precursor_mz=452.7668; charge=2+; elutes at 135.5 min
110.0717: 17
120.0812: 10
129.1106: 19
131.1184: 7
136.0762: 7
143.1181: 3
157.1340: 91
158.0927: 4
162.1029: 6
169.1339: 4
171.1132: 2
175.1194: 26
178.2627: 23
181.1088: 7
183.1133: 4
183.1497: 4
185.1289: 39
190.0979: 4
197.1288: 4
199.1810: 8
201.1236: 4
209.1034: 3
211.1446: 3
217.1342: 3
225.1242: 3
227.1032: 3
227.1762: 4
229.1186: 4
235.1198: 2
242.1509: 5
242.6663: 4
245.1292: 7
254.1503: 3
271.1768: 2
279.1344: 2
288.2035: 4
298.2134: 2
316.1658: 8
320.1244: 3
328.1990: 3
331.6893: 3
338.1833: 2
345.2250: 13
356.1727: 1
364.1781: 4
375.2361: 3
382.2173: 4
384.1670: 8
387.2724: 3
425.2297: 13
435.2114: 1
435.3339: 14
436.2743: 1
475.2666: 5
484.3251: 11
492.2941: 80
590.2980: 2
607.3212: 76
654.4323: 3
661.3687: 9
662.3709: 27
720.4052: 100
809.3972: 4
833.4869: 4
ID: ALLDFGIR
Posterior probability: 99%
PTMs: none
Calculated mass: 903.5178 Da
Precursor mass error: +1.4 ppm
Matched intensity: 65%
Backbone bonds with an ion: 7 of 7
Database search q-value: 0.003
Protein: 3-isopropylmalate dehydratase small subunit (leuD, Q2K2V2)
Residues: 89-96
Species: Rhizobium etli
Cleavage: one end was not made by the enzyme
Residues the ladder does not order: none
Annotated peaks: y6 (720.4052) | a2 (157.1340) | y4 (492.2941) | y5 (607.3212) | b2 (185.1289) | y1 (175.1194) | y3 (345.2250) | immonium F (120.0812) | internal LL-28 (199.1810) | y4-17 (475.2666) | internal LD-28 (201.1236) | internal LD (229.1186) | y7 (833.4869) | y1-17 (158.0927) | internal LL (227.1762) | y2 (288.2035) | internal DFG (320.1244) | y3-17 (328.1990) | internal GI-28 (143.1181) | y5-17 (590.2980) | internal GI (171.1132) | b3 (298.2134) | y2-17 (271.1768)

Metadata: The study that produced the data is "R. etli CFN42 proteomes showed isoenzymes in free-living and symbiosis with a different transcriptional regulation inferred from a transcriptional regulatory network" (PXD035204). The sample analysed here came from Rhizobium etli CFN 42. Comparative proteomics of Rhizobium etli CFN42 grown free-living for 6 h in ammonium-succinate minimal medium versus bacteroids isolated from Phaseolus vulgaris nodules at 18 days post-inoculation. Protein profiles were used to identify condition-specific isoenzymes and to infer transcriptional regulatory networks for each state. Sample conditions: strain: CFN42; material: free-living cells; setting: free-living culture; time: 6 h growth; medium: minimal medium with ammonium chloride and succinate. For digestion, trypsin was used. MS instrument: LTQ | fragmentation: HCD.